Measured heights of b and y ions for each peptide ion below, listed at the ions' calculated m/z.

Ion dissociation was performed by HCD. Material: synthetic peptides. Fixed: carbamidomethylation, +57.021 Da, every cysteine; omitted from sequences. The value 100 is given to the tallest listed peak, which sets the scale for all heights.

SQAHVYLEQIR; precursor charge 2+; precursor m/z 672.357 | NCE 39
175.119  34.6 [y1]
216.098  42.0 [b2]
287.135  11.2 [b3]
288.203  6.4 [y2]
416.262  18.3 [y3]
424.194  32.9 [b4]
523.262  9.9 [b5]
529.293  8.2 [y8^2]
545.304  12.6 [y4]
564.812  1.1 [y9^2]
658.388  21.5 [y5]
686.326  4.2 [b6]
799.410  1.9 [b7]
821.452  100.0 [y6]
920.520  67.2 [y7]
928.452  1.7 [b8]
1057.579  18.2 [y8]
1128.616  13.9 [y9]

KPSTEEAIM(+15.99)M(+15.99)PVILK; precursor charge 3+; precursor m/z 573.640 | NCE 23
147.113  17.2 [y1]
226.155  2.7 [b2]
260.197  21.0 [y2]
285.205  4.7 [y5^2]
313.187  0.9 [b3]
336.664  4.1 [b6^2]
358.722  7.5 [y6^2]
372.182  25.7 [b7^2]
373.281  11.2 [y3]
414.235  1.4 [b4]
428.724  14.1 [b8^2]
432.240  74.9 [y7^2]
472.349  1.5 [y4]
488.782  37.7 [y8^2]
502.242  35.2 [b9^2]
524.301  8.8 [y9^2]
543.277  4.8 [b5]
569.402  55.9 [y5]
575.760  25.2 [b10^2]
588.822  1.3 [y10^2]
672.320  18.3 [b6]
673.820  13.3 [b12^2]
716.438  47.5 [y6]
730.362  17.2 [b13^2]
743.357  100.0 [b7]
786.904  6.4 [b14^2]
795.909  2.8 [y14^2]
856.441  43.6 [b8]
863.473  77.1 [y7]
976.557  5.0 [y8]
1003.477  4.8 [b9]
1047.594  0.8 [y9]
1150.512  2.5 [b10]

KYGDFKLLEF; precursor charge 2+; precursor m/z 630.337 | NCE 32
166.086  100.0 [y1]
292.166  35.9 [b2]
295.129  28.4 [y2]
408.213  7.9 [y3]
426.734  28.2 [b7^2]
464.214  42.4 [b4]
483.276  33.0 [b8^2]
547.798  43.2 [b9^2]
611.282  75.7 [b5]
649.392  27.6 [y5]
739.377  78.3 [b6]
796.460  32.4 [y6]
852.461  71.0 [b7]
965.545  92.2 [b8]
968.509  67.9 [y8]
1094.588  28.0 [b9]
1131.572  61.7 [y9]

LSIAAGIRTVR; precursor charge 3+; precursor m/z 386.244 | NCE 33
175.119  24.3 [y1]
201.123  18.5 [b2]
274.187  1.4 [y2]
351.224  3.8 [y6^2]
375.235  4.5 [y3]
386.743  13.3 [y7^2]
422.262  43.9 [y8^2]
478.804  56.7 [y9^2]
513.303  4.9 [b6]
522.320  100.0 [y10^2]
531.336  1.4 [y4]
701.442  2.1 [y6]
772.479  1.3 [y7]
782.488  2.7 [b8]
843.516  6.2 [y8]

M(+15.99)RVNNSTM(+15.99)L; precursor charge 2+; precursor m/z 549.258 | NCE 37
132.102  14.1 [y1]
259.131  3.4 [b4^2]
279.137  78.0 [y2]
304.144  19.6 [b2]
316.153  30.2 [b5^2]
359.669  11.9 [b6^2]
380.185  9.0 [y3]
403.212  18.5 [b3]
517.255  70.6 [b4]
631.298  100.0 [b5]
718.330  35.2 [b6]
819.378  55.0 [b7]
966.413  12.6 [b8]

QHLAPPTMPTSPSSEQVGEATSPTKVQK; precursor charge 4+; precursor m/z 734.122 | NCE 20
266.125  1.8 [b2]
322.679  1.2 [b6^2]
373.203  4.3 [b7^2]
379.209  1.4 [b3]
438.723  4.9 [b8^2]
450.246  6.4 [b4]
487.250  1.5 [b9^2]
537.774  1.8 [b10^2]
547.299  1.0 [b5]
581.290  2.9 [b11^2]
591.639  8.5 [y17^3]
620.650  4.4 [y18^3]
686.683  100.0 [y20^3]
700.435  1.2 [y6]
730.363  32.1 [y21^3]
745.399  20.3 [b7]
794.912  1.0 [y15^2]
796.397  1.1 [y23^3]
828.748  2.3 [y24^3]
838.429  2.5 [y16^2]
876.440  41.8 [b8]
886.955  36.0 [y17^2]
930.471  15.7 [y18^2]
980.995  9.8 [y19^2]
1029.521  61.9 [y20^2]
1095.041  2.3 [y21^2]
1161.572  0.9 [b11]

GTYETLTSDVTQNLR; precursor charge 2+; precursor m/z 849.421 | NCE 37
159.076  3.2 [b2]
175.119  24.1 [y1]
288.203  8.9 [y2]
402.246  11.6 [y3]
451.182  6.1 [b4]
530.305  10.9 [y4]
631.352  27.2 [y5]
730.421  58.0 [y6]
845.448  19.7 [y7]
932.480  65.8 [y8]
1033.527  100.0 [y9]
1146.611  43.1 [y10]
1247.659  45.5 [y11]
1376.702  11.3 [y12]

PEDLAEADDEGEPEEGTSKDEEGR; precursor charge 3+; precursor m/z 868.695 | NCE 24
175.119  1.5 [y1]
227.103  52.0 [b2]
232.140  15.1 [y2]
342.130  72.1 [b3]
361.183  6.1 [y3]
410.693  1.7 [y7^2]
455.214  53.0 [b4]
461.217  1.8 [y8^2]
489.728  13.4 [y9^2]
490.226  15.1 [y4]
526.251  45.2 [b5]
554.249  12.3 [y10^2]
605.253  9.4 [y5]
655.293  38.2 [b6]
667.297  100.0 [y12^2]
726.330  19.5 [b7]
731.818  5.0 [y13^2]
733.348  5.0 [y6]
760.329  25.1 [y14^2]
820.380  7.6 [y7]
824.850  25.6 [y15^2]
841.357  14.1 [b8]
882.364  30.1 [y16^2]
921.427  3.3 [y8]
939.877  47.9 [y17^2]
956.384  10.8 [b9]
975.396  73.8 [y18^2]
978.449  11.5 [y9]
1039.917  78.6 [y19^2]
1057.930  2.8 [b20^2]
1075.436  75.0 [y20^2]
1085.427  5.9 [b10]
1107.491  4.3 [y10]
1122.451  2.0 [b21^2]
1131.978  14.5 [y21^2]
1142.448  4.7 [b11]
1186.972  2.5 [b22^2]
1189.491  50.9 [y22^2]
1236.534  2.2 [y11]
1254.012  13.7 [y23^2]
1271.491  15.7 [b12]
1333.587  23.0 [y12]

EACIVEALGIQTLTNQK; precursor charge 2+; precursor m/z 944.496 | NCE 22
147.113  3.5 [y1]
275.171  5.3 [y2]
361.118  18.4 [b3]
389.214  11.5 [y3]
474.202  17.1 [b4]
490.262  25.6 [y4]
573.270  19.3 [b5]
603.346  8.0 [y5]
702.313  11.2 [b6]
704.394  16.1 [y6]
773.350  28.6 [b7]
832.452  30.4 [y7]
844.456  4.7 [y15^2]
886.434  36.6 [b8]
943.455  18.2 [b9]
945.536  16.3 [y8]
1002.558  100.0 [y9]
1056.539  13.7 [b10]
1115.642  35.6 [y10]
1184.598  5.2 [b11]
1186.679  28.1 [y11]
1285.646  4.0 [b12]
1315.722  38.5 [y12]
1398.730  4.5 [b13]
1414.790  26.4 [y13]
1499.777  3.5 [b14]
1527.874  5.7 [y14]